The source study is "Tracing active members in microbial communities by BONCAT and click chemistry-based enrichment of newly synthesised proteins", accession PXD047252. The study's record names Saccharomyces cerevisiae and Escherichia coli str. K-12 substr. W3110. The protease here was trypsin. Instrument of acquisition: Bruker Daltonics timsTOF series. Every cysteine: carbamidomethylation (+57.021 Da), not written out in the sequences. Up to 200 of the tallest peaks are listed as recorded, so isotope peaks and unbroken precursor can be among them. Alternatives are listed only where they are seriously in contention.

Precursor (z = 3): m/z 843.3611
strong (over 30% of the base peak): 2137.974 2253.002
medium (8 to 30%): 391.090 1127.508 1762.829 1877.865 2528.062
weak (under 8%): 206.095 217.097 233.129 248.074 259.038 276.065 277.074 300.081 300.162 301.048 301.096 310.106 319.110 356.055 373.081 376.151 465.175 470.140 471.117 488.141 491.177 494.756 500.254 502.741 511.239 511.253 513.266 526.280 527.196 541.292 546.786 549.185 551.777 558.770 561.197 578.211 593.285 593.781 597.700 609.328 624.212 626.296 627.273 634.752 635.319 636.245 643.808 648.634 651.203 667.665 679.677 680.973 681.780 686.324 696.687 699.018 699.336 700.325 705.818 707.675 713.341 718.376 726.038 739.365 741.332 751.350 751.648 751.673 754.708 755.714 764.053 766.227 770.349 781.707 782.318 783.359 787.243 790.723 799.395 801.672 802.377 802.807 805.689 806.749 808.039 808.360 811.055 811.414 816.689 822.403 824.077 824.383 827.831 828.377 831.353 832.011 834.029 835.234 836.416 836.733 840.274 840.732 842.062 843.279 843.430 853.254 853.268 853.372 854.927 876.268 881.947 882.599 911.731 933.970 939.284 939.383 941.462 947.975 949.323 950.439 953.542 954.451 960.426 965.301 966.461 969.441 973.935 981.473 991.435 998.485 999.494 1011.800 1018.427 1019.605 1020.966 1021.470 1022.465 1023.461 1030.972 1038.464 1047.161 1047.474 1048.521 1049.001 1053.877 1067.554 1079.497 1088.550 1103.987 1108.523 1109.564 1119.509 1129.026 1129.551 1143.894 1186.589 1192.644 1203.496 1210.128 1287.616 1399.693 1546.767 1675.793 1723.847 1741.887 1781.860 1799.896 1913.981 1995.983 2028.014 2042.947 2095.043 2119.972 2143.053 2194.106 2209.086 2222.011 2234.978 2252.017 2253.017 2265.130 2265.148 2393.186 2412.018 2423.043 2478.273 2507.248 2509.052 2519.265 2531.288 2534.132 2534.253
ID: DCDPYDSEFITGERTSEGFFR
Certainty: 0.99
Error: +0.7 ppm | Bonds covered: 12 of 20 | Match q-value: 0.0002 | Organism: Escherichia coli | Measured neutral mass: 2527.061 Da | Order not fixed by the main ion series: D1-C2, G12-E13, R14-E17, G18-R21
Ions assigned: 276.065 b2, 373.081 b3-H2O, 376.151 int. DPY, 391.090 b3, 488.141 b4, 491.177 int. DPYD, 500.254 y8^2+, 526.280 y4, 593.285 y10^2+, 593.781 y10^2+ iso1, 643.808 y11^2+, 651.203 b5, 751.673 y19^3+, 766.227 b6, 853.268 b7, 1020.966 y17^2+, 1021.470 y17^2+ iso1, 1399.693 y12, 1546.767 y13, 1675.793 y14, 1762.829 y15, 1877.865 y16, 2119.972 y18-H2O, 2137.974 y18, 2234.978 y19-H2O, 2253.002 y19, 2528.062 parent